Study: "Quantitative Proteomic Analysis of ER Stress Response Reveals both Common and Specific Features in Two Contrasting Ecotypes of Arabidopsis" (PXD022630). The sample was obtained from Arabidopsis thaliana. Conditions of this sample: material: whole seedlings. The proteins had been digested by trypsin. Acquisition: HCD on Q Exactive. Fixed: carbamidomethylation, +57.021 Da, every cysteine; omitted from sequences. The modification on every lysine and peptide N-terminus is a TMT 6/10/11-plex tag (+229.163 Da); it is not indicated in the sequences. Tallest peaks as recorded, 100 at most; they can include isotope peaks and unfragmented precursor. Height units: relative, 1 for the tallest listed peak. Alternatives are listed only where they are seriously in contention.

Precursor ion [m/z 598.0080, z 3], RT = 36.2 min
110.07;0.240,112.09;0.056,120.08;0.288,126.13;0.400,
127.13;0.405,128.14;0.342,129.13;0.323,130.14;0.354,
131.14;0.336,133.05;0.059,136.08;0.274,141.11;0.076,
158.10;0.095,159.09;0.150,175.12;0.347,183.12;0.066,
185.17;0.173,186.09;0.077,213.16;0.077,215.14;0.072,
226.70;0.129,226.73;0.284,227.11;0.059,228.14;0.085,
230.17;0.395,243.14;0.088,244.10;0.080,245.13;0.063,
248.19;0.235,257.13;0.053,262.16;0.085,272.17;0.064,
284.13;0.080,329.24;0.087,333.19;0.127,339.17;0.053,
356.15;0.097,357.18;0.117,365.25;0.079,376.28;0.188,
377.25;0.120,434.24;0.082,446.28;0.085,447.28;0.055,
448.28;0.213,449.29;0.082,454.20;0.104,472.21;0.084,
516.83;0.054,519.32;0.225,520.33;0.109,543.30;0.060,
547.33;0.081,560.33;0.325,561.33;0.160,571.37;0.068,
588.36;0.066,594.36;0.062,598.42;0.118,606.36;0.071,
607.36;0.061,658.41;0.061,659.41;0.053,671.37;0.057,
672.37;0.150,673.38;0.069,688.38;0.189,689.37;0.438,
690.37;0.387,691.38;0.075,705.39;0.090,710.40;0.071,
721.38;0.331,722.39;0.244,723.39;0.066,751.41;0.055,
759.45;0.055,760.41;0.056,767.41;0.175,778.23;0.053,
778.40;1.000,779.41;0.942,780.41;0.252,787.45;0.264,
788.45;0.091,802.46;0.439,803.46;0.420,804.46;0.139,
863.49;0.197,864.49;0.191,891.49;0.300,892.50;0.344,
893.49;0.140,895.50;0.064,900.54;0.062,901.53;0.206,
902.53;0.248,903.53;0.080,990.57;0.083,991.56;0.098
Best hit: FAASDGIVLENLASR
ID confidence: 0.99
Alternative assignments: n/a
PTMs: only the fixed ones
Chemical formula: C76[13C]4H131N20[15N]O25
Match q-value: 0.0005
Protein: Ribonucleoside-diphosphate reductase small chain C (TSO2, Q9LSD0)
Position in protein: 72-86
Taxon: Arabidopsis thaliana
Residues the ladder does not order: none
Assigned peaks: y(1) 175.12; y(2) 262.16; y(3) 333.19; y(4) 446.28; y(5) 560.33; y(6) 689.37; y(7) 802.46; y(8) 901.53; b(1) 377.25; b(2) 448.28; b(3) 519.32; b(4) 606.36; b(5) 721.38; b(6) 778.40; b(7) 891.49; b(8) 990.57; y(1)-NH3 158.10; y(2)-NH3 245.13; y(5)-NH3 543.30; y(6)-H2O 671.37; a(7) 863.49; int(IV-CO) 185.17; int(IV) 213.16; int(LE-CO) 215.14; int(NL) 228.14; int(LE) 243.14; int(EN) 244.10; int(LEN-H2O) 339.17; int(LEN) 357.18; imm R-NH3 112.09; imm F 120.08; whole tag 230.17; reporter ion 126.13; reporter ion 127.13; reporter ion 128.14; reporter ion 129.13; reporter ion 130.14; reporter ion 131.14; b(2) iso1 449.29; b(3) iso1 520.33; y(5) iso1 561.33; y(6) iso1 690.37; y(6) iso2 691.38; b(5) iso1 722.39; b(5) iso2 723.39; b(6) iso1 779.41; b(6) iso2 780.41; y(7) iso1 803.46; y(7) iso2 804.46; a(7) iso1 864.49; b(8) iso1 991.56